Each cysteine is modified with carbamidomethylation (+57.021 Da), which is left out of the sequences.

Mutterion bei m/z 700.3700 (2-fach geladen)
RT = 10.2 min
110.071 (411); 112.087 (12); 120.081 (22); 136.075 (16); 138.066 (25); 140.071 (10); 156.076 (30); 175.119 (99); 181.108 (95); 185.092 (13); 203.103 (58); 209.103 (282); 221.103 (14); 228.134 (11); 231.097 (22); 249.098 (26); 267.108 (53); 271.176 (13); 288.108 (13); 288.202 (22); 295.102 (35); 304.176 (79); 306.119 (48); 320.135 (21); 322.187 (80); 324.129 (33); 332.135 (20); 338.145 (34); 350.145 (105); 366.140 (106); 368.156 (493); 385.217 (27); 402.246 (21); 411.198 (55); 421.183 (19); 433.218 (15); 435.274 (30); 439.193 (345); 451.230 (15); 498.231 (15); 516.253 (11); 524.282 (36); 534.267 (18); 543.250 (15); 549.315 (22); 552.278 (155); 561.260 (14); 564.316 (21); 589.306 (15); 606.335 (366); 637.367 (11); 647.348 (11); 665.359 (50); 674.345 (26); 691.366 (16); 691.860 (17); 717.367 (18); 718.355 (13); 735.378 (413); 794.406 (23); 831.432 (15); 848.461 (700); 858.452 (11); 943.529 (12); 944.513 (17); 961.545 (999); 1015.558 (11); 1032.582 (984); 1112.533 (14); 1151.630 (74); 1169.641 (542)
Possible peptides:
  TEHALLEGFNIR, probability 99%
Mods: none | Calculated monoisotopic mass: 1398.7256 Da | Intensity explained: 92% | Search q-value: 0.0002 | Measured neutral mass: 1398.725 Da | Stretches of unproven order: T1-E2
Peaks accounted for: y8 = 961.55 | y9 = 1032.58 | y7 = 848.46 | y10 = 1169.64 | b3 = 368.16 | y6 = 735.38 | H immonium = 110.07 | y5 = 606.34 | b4 = 439.19 | internal-HA = 209.10 | b5 = 552.28 | b3-H2O = 350.15 | y1 = 175.12 | internal-HA-CO = 181.11 | internal-HAL = 322.19 | y10-H2O = 1151.63 | a2 = 203.10 | a4 = 411.20 | internal-EH = 267.11 | b6 = 665.36 | a5 = 524.28 | internal-EHA = 338.15 | internal-HALL = 435.27 | y3-NH3 = 385.22 | internal-EH-H2O = 249.10 | b7 = 794.41 | F immonium = 120.08 | y2 = 288.20 | b2 = 231.10 | y4 = 549.32 | y3 = 402.25 | internal-EHA-H2O = 320.14 | b4-H2O = 421.18 | y6-H2O = 717.37 | b5-H2O = 534.27 | prec-NH3^2+ = 691.86 | y8-NH3 = 944.51 | prec-H2O^2+ = 691.37 | internal-EHAL = 451.23 | y7-NH3 = 831.43 | y5-NH3 = 589.31 | b10 = 1112.53 | y6-NH3 = 718.36 | y2-NH3 = 271.18 | y8-H2O = 943.53 | R-NH3 immonium = 112.09 | a6 = 637.37 | b6-H2O = 647.35 | y9-NH3 = 1015.56 | internal-NI = 228.13

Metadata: Conditions of this sample: material: cells. The proteins had been digested by trypsin. Which instrument? Orbitrap Fusion Lumos.